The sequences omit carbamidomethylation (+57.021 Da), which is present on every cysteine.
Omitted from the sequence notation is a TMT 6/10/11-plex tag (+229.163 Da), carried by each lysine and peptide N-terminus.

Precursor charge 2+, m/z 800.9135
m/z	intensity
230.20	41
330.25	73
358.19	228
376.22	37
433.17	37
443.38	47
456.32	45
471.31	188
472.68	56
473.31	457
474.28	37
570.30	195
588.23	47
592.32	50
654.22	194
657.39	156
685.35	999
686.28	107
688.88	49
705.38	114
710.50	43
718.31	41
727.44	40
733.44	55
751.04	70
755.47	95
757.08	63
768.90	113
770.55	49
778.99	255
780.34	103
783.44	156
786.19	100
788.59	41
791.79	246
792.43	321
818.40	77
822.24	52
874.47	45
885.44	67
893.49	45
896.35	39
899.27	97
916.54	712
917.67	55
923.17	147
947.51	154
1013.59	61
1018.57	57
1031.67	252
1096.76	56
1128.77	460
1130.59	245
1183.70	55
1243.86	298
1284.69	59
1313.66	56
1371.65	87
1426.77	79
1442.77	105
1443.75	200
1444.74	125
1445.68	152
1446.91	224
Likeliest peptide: STSSLLEACTFR, probability 0.90
Formula: C65[13C]4H114N17[15N]O23S | Calculated mass: 1599.8129 Da | Explained intensity: 14% | Backbone bonds with an ion: 8 of 11 | Observed mass: 1599.812 Da | Cleavage: one end was not made by the enzyme
Peak annotations: 654.22 [y5]; 783.44 [y6 +E]; 896.35 [y7 +L]; 1183.70 [y10 +SSL]; 1284.69 [y11 +T]; 592.32 [b4]; 705.38 [b5 +L]; 818.40 [b6 +L]; 947.51 [b7 +E]; 1018.57 [b8 +A]; 1426.77 [b11 +CTF]; 791.79 [precursor-18(2+)]

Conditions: The material is from Homo sapiens. The sample: material: bronchoalveolar lavage fluid supernatant; mixed groups: active TB pretreatment and end of treatment in one TMT set; extract: albumin and IgG depleted, C18 StageTip fractionated peptides; fraction: fraction 3. enzyme=trypsin. Which instrument and fragmentation? Orbitrap Fusion Lumos and CID. Fragment m/z values are accurate only to about 0.5.